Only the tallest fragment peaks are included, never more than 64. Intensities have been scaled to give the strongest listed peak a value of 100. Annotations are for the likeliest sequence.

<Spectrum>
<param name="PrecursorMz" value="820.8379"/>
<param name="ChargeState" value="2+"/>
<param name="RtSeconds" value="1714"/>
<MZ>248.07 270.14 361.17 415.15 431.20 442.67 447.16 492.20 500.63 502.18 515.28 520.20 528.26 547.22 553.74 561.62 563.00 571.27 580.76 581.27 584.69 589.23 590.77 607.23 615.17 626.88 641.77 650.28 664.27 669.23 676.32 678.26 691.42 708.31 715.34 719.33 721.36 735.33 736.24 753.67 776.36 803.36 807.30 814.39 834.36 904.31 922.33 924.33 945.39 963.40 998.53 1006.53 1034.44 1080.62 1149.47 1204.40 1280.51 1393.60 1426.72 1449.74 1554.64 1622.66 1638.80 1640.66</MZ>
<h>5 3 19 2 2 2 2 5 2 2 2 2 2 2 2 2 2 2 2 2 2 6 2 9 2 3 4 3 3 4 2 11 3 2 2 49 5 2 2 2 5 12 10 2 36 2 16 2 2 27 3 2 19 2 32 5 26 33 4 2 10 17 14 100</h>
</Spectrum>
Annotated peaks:
- int. LMDA, 431.20
- b4+, 492.20
- b5+, 607.23
- b6+, 678.26
- y5+, 719.33
- b7+, 807.30
- y6+, 834.36
- b8-H2O+, 904.31
- b8+, 922.33
- y7-H2O+, 945.39
- y7+, 963.40
- y8+, 1034.44
- y9+, 1149.47
- y10+, 1280.51
- y11+, 1393.60
- precursor+, 1640.66
Leading candidate: SC[Carbamidomethyl]LMDAEDPTC[Carbamidomethyl]WR
Assignment confidence: 0.99
Elemental formula: C66H101N19O24S3
Theoretical neutral mass: 1639.6429 Da
Mass error: +11.2 ppm
Share of listed intensity explained: 67%
Observed mass: 1639.661 Da
Order not shown by the fragments: S1-C2, P9-R13

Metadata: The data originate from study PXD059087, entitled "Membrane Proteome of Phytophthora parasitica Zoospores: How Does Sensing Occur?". Organism(s): Phytophthora nicotianae. Sample details: material: zoospore flagella membrane fraction; time: zoospore stage; medium: V8 liquid medium, then 2% water agar for 7 days, zoospores released in water; extract: membrane-enriched (Mem-PER), SDS-PAGE gel band in-gel tryptic digest. Proteolysis was carried out with trypsin. Measured on timsTOF Pro.